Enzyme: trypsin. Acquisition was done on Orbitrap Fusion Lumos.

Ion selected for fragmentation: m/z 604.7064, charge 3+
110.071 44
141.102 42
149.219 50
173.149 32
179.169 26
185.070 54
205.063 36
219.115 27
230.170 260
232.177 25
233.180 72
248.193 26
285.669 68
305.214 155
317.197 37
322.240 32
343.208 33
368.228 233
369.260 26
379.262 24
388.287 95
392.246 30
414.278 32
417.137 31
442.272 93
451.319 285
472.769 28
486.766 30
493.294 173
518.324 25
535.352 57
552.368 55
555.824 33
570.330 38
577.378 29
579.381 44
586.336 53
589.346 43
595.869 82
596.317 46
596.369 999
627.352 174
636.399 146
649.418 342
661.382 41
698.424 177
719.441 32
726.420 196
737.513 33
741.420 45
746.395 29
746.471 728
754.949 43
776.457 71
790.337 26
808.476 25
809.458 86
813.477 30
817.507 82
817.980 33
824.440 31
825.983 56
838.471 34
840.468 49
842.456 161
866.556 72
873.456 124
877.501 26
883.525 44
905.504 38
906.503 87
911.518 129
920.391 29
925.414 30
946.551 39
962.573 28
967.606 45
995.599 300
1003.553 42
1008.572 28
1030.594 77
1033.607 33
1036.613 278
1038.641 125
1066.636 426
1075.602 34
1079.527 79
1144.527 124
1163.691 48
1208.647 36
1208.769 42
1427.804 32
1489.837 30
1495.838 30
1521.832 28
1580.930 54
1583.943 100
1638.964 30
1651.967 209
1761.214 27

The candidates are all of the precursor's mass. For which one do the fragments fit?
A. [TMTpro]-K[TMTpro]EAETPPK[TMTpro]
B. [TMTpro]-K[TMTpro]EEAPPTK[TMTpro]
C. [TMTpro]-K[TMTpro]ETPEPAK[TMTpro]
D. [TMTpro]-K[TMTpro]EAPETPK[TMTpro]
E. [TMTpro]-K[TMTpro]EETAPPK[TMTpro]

[TMTpro]-K[TMTpro]EEAPPTK[TMTpro], labeled B. Matching b and y ions: 8 for A, 13 for B, 7 for C, 8 for D and 8 for E.

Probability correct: 99%
What each peak is: 746.471 y4 | 1066.636 b4 | 649.418 y3 | 995.599 b3 | 451.319 y1 | 305.214 whole tag | 1038.641 a4 | 817.507 y5 | 866.556 b2 | 552.368 y2 | 1163.691 b5 | 967.606 a3 | 946.551 y6 | 1075.602 y7 | 737.513 b1 | 369.260 b1^2